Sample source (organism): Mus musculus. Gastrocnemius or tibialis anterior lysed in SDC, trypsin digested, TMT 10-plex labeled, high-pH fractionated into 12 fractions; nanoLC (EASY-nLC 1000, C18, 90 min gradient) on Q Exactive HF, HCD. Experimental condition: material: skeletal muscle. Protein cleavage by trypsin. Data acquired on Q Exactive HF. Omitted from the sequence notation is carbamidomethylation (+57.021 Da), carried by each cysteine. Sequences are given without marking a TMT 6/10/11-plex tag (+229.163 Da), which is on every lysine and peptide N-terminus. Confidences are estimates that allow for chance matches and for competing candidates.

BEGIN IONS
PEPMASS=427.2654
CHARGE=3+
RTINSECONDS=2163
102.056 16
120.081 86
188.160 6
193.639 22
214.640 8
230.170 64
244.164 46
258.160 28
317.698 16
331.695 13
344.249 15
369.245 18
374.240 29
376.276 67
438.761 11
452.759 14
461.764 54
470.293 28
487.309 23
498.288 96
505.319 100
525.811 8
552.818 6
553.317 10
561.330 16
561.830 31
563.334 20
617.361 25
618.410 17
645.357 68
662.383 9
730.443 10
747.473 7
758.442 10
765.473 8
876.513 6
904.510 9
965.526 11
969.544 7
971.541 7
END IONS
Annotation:
| m/z | ion |
|---|---|
| 376.276 | y1 +K |
| 505.319 | y2 +E |
| 618.410 | y3 +I |
| 561.330 | b3 +ALM[+15.9949] |
| 662.383 | b4 +T |
| 904.510 | b6 +IE |
| 487.309 | y2-H2O |
| 244.164 | y2-H2O^2 |
| 876.513 | a6 |
| 102.056 | imm. E |
| 230.170 | intact tag |
Sequence: ALM[+15.9949]TIEK, probability 90%
Modifications: oxidation on M3 | Formula: C51[13C]8H104N10[15N]2O16S | Calculated monoisotopic mass: 1278.7623 Da | Precursor error: +9.4 ppm | Explained intensity: 36% | Bonds covered: 4 of 6 | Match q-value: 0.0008 | Precursor neutral mass: 1278.774 Da